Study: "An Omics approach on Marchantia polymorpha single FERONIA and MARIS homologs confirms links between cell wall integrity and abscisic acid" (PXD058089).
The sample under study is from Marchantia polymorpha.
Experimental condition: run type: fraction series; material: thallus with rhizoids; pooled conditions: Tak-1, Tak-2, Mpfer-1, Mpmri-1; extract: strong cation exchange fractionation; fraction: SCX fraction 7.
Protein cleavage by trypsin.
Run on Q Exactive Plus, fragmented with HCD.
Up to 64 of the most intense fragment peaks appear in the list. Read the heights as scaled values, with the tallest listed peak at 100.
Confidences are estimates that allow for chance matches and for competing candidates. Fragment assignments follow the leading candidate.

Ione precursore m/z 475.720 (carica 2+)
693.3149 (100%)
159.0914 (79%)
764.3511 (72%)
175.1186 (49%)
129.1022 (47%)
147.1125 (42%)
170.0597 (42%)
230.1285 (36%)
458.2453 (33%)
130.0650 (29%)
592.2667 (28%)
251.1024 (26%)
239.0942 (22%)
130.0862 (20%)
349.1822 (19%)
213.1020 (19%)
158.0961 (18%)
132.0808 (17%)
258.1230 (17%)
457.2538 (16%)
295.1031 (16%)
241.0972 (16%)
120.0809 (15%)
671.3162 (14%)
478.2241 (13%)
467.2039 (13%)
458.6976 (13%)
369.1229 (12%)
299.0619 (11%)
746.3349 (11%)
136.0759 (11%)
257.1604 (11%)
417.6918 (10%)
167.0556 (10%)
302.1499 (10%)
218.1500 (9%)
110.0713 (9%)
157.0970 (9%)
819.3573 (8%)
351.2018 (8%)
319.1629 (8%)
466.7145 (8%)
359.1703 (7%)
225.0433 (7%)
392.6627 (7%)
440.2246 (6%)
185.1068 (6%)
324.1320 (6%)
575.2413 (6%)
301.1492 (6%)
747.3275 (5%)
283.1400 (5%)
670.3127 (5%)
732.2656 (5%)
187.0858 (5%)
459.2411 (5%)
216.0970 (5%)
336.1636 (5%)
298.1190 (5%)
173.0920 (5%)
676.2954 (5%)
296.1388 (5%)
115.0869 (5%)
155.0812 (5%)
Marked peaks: 175.1186 (y1) | 349.1822 (y3) | 478.2241 (y4) | 592.2667 (y5) | 693.3149 (y6) | 764.3511 (y7) | 258.1230 (b2) | 359.1703 (b3) | 575.2413 (y5-NH3) | 746.3349 (y7-H2O) | 747.3275 (y7-NH3) | 230.1285 (a2) | 466.7145 (parent-H2O²⁺) | 467.2039 (parent-NH3²⁺) | 155.0812 (internal AT-H2O) | 173.0920 (internal AT) | 216.0970 (internal TN) | 159.0914 (imm W)
Peptide candidates: {"WATNESSR": "99%"}
PTMs: none
Elemental formula: C39H59N13O15
Share of listed intensity explained: 44%
Cleavages seen: 6 of 7
Precursor neutral mass: 949.425 Da
Residues the ladder does not order: none